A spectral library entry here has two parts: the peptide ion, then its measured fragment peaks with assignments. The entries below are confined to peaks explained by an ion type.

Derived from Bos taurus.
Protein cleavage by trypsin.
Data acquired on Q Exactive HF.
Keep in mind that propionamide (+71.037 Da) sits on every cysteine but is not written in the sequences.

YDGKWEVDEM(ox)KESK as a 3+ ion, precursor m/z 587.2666
* 129.102	64 y1-H2O
* 130.086	8 y1-NH3
* 136.075	100 immonium Y
* 147.113	21 y1
* 173.092	21 y3-H2O²⁺
* 234.145	33 y2
* 251.101	10 a2
* 279.097	17 b2
* 648.794	10 y10²⁺
* 649.296	14 y10²⁺+i
* 741.346	8 y12²⁺
* 741.843	13 y12²⁺+i
* 767.355	13 y6
* 798.856	10 y13²⁺
* 882.389	9 y7
* 981.450	10 y8
ID confidence: 0.99

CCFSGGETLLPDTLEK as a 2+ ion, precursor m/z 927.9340
* 147.059	21 a1
* 147.112	10 y1
* 321.107	17 a2
* 349.100	32 b2
* 389.238	10 y3
* 496.166	23 b3
* 702.368	100 y6
* 815.450	24 y7
* 1029.574	28 y9
* 1135.479	13 b10-H2O
* 1272.664	18 y12
* 1359.693	38 y13
* 1506.768	29 y14
ID confidence: 0.99

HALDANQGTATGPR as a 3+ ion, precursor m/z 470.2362
* 101.071	34 immonium Q
* 110.071	100 immonium H
* 173.091	17 internal-TA
* 175.119	33 y1
* 181.109	17 a2
* 209.104	50 b2
* 311.651	22 b6²⁺
* 312.164	18 y3-NH3
* 329.195	38 y3
* 437.216	87 b4
* 490.230	31 b10²⁺
* 501.279	63 y5
* 508.251	62 b5
* 602.331	38 y6
* 622.294	30 b6
* 641.333	30 y7-H2O
* 659.347	61 y7
ID confidence: 0.99